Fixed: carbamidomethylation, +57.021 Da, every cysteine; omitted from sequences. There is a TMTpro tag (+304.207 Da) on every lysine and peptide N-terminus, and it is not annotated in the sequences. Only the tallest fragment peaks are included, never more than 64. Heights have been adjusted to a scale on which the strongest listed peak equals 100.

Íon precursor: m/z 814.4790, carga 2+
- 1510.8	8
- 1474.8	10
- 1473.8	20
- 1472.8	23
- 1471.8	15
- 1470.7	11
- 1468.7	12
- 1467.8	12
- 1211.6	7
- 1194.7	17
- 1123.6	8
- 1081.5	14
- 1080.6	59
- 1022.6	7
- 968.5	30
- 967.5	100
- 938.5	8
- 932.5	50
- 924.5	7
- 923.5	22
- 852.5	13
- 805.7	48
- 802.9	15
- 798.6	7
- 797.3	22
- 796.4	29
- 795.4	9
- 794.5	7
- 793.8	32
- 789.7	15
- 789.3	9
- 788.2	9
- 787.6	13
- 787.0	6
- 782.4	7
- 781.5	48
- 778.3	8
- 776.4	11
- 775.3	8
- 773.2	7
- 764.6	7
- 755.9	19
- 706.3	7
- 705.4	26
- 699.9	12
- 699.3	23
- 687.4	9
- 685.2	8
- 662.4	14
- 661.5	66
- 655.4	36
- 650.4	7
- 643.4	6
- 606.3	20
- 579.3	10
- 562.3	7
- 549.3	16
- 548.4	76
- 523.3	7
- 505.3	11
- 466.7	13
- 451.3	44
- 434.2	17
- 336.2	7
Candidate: EATVFDLPK (confident)
Mods: only the fixed ones
Chemical formula: C63[13C]14H124N12[15N]4O21
Error: -2.7 ppm
Share of listed intensity explained: 53%
Backbone bonds with an ion: 8 of 8
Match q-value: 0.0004
Source protein: Fidgetin-like protein 1 (FIGNL1, Q6PIW4)
Taxon: Homo sapiens
Stretches of unproven order: none
Assigned peaks: 434.2 -> b1 | 451.3 -> y1 | 505.3 -> b2 | 548.4 -> y2 | 549.3 -> y2 isotope | 562.3 -> y7++ | 606.3 -> b3 | 643.4 -> y3-H2O | 661.5 -> y3 | 662.4 -> y3 isotope | 687.4 -> b4-H2O | 705.4 -> b4 | 706.3 -> b4 isotope | 776.4 -> y4 | 805.7 -> parent-H2O++ | 852.5 -> b5 | 923.5 -> y5 | 924.5 -> y5 isotope | 967.5 -> b6 | 968.5 -> b6 isotope | 1022.6 -> y6 | 1080.6 -> b7 | 1081.5 -> b7 isotope | 1123.6 -> y7 | 1194.7 -> y8

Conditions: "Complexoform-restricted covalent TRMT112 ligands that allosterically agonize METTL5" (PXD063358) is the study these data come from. Origin (species): Homo sapiens. Experimental condition: strain: Ramos; material: cells; extract: streptavidin enrichment of probe-labelled proteins (protein-directed ABPP); method: TMT multiplex, MS3, Orbitrap; multiplexed conditions: DMSO or competitors FWG-1A, FWG-1B, FWG-2A, FWG-2B (50 µM, 3 h) followed by alkyne probes FWG-3A, FWG-3B, FWG-4A, FWG-4B (10 µM, 1 h); fraction: 07. Protein cleavage by trypsin. Fragmentation was carried out by CID. The fragment scans are low resolution (about ±0.5 m/z).